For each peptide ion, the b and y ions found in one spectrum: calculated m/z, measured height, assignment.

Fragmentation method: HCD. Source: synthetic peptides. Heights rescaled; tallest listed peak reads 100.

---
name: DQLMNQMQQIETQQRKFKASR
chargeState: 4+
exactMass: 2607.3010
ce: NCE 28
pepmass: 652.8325
moz: [175.119,244.093,357.177,497.951,540.637,583.324,602.260,625.360,627.004,669.690,689.881,707.704,730.319,746.423,751.384,789.079,810.452,874.482,940.002,1004.031,1061.053]
intensity: [8,100,34,5,3,5,3,13,16,16,42,74,5,39,92,84,39,42,34,11,13]
ann: ["y(1)","b(2)","b(3)","y(12)^3","y(13)^3","y(14)^3","b(5)","y(10)^2","y(15)^3","y(16)^3","y(11)^2","y(17)^3","b(6)","y(12)^2","y(18)^3","y(19)^3","y(13)^2","y(14)^2","y(15)^2","y(16)^2","y(17)^2"]

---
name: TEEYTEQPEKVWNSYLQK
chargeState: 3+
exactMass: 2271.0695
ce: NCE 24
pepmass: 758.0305
moz: [147.113,231.098,275.171,360.140,523.203,638.351,696.370,760.399,824.920,875.444,881.352,938.473,956.976,1021.497,1037.542,1086.018,1391.732]
intensity: [6,51,3,23,6,6,31,11,14,49,3,11,57,100,6,9,6]
ann: ["y(1)","b(2)","y(2)","b(3)","b(4)","y(5)","y(11)^2","y(12)^2","y(13)^2","y(14)^2","b(7)","y(7)","y(15)^2","y(16)^2","y(8)","y(17)^2","y(11)"]

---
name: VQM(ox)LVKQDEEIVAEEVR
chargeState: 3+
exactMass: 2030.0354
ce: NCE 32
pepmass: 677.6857
moz: [175.119,228.134,274.187,351.693,375.170,403.230,479.755,488.254,532.273,544.276,587.322,594.791,603.310,608.798,665.340,702.378,722.868,772.402,815.462,828.944,902.461,944.505,958.503,1073.547,1087.545,1188.574,1216.588,1316.633,1329.672,1444.728]
intensity: [14,31,24,2,13,13,4,13,30,5,13,2,100,13,2,91,11,4,26,2,12,13,5,6,4,8,15,7,3,4]
ann: ["y(1)","b(2)","y(2)","y(6)^2","b(3)","y(3)","b(8)^2","b(4)","y(4)","b(9)^2","b(5)","y(10)^2","y(5)","b(10)^2","b(11)^2","y(6)","y(12)^2","y(13)^2","y(7)","y(14)^2","y(15)^2","y(8)","b(8)","y(9)","b(9)","y(10)","b(10)","y(11)","b(11)","y(12)"]

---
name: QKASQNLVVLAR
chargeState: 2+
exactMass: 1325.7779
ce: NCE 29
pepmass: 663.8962
moz: [175.119,246.156,257.161,328.198,359.240,415.230,458.309,543.289,557.377,657.331,670.461,770.416,784.504,869.484,912.562,968.552,999.595,1070.632,1081.636,1152.674]
intensity: [14,8,10,10,15,3,22,8,20,3,11,4,22,9,18,8,44,100,2,4]
ann: ["y(1)","y(2)","b(2)","b(3)","y(3)","b(4)","y(4)","b(5)","y(5)","b(6)","y(6)","b(7)","y(7)","b(8)","y(8)","b(9)","y(9)","y(10)","b(10)","b(11)"]

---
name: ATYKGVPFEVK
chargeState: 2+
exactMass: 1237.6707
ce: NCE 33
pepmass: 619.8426
moz: [147.113,173.092,246.181,359.200,375.224,452.269,464.250,521.272,522.292,533.800,584.324,619.345,620.340,717.393,718.413,775.435,864.461,903.530,993.504,1066.593,1092.572]
intensity: [34,9,35,6,8,14,3,13,7,9,7,100,75,2,7,74,10,31,17,10,3]
ann: ["y(1)","b(2)","y(2)","b(7)^2","y(3)","y(8)^2","b(4)","b(5)","y(4)","y(9)^2","y(10)^2","y(5)","b(6)","b(7)","y(6)","y(7)","b(8)","y(8)","b(9)","y(9)","b(10)"]

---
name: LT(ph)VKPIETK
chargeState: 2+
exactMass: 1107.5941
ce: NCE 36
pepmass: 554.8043
moz: [147.113,248.160,295.105,358.221,377.203,490.287,587.340,715.435,814.503]
intensity: [13,33,1,7,9,4,100,22,7]
ann: ["y(1)","y(2)","b(2)","y(6)^2","y(3)","y(4)","y(5)","y(6)","y(7)"]